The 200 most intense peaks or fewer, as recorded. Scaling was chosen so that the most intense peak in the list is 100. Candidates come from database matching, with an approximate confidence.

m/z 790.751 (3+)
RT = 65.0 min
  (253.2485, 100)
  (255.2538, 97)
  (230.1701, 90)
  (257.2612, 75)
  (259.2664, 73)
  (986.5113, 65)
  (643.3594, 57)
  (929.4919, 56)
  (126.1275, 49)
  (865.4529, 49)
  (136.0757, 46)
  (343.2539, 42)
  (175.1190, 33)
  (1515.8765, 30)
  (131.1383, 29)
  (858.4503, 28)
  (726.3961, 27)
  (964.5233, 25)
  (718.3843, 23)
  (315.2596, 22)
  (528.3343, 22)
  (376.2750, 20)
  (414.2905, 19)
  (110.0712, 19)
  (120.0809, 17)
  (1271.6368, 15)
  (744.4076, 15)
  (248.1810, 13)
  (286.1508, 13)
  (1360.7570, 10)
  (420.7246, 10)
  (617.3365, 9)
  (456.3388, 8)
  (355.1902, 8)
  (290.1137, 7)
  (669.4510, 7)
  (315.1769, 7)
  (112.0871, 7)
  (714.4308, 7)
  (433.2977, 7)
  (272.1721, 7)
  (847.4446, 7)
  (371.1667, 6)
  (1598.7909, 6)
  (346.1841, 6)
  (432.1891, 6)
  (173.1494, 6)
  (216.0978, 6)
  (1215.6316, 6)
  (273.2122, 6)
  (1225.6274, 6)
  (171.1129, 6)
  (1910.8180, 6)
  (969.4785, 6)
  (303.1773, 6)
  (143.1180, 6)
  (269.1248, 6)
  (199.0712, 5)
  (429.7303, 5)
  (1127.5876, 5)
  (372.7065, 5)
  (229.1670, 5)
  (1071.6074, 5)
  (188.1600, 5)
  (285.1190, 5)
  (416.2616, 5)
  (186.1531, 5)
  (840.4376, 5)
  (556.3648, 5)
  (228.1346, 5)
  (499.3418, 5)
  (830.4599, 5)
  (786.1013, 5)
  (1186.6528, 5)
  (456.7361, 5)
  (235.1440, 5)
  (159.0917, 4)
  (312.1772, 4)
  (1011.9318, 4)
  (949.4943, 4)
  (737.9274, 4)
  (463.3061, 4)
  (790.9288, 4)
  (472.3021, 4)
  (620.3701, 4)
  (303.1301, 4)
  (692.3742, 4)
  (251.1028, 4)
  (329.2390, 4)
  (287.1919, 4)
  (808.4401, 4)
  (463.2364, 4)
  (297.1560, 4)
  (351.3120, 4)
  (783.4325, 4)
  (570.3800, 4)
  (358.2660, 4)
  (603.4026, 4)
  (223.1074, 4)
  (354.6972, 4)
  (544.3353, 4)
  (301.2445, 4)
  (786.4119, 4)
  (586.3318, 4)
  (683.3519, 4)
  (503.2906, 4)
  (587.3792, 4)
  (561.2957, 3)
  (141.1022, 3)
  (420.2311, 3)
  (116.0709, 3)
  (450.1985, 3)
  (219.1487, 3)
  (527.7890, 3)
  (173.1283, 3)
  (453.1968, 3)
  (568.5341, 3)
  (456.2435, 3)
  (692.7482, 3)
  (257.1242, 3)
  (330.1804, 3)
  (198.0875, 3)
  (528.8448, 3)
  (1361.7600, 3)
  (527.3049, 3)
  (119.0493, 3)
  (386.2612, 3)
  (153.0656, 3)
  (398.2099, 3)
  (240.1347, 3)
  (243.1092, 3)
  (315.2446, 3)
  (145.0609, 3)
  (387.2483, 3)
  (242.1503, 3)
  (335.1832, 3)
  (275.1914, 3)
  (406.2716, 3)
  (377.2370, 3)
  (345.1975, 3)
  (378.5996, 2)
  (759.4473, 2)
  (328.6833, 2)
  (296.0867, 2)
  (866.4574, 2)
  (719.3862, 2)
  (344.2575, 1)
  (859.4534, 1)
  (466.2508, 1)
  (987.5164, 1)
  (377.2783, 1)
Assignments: [(175.12, "y1"), (303.18, "y2"), (416.26, "y3"), (503.29, "y4"), (617.34, "y5"), (718.38, "y6"), (865.45, "y7"), (964.52, "y8"), (1127.59, "y9"), (1271.64, "y11"), (343.25, "b1"), (414.29, "b2"), (528.33, "b3"), (643.36, "b4"), (744.41, "b5"), (858.45, "b6"), (929.49, "b7"), (986.51, "b8"), (286.15, "y2-NH3"), (847.44, "y7-H2O"), (726.40, "b5-H2O"), (840.44, "b6-H2O"), (969.48, "b8-NH3"), (1225.63, "b11-H2O"), (315.26, "a1"), (830.46, "a6"), (143.12, "int GL-CO"), (145.06, "int GS"), (171.11, "int GL"), (198.09, "int TN-H2O"), (216.10, "int TN"), (223.11, "int SY-CO"), (228.13, "int GLG"), (242.15, "int IQ"), (243.11, "int NAG"), (251.10, "int SY"), (285.12, "int TNS-H2O"), (303.13, "int TNS"), (450.20, "int FTNS"), (112.09, "Imm-R-NH3"), (120.08, "Imm-F"), (136.08, "Imm-Y"), (230.17, "whole tag"), (126.13, "tag reporter"), (131.14, "tag reporter"), (344.26, "b1+i"), (719.39, "y6+i"), (859.45, "b6+i"), (866.46, "y7+i"), (987.52, "b8+i")]
Peptide: [TMT6plex]-IANDTNAGLGSYVFTNSIQR - confident
PTMs: a TMT 6/10/11-plex tag on the N-terminus
Formula: C100[13C]4H165N28[15N]O34
Calculated mass: 2369.2178 Da
Protein's organism: Pisum sativum
Observed mass: 2369.231 Da

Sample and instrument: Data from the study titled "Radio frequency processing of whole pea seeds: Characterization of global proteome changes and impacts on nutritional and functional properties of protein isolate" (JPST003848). The biological material was derived from Lathyrus oleraceus subsp. oleraceus. Recorded for this sample: material: seed protein isolate. Protein digestion was performed with trypsin. Measurements were performed with Q Exactive as the instrument.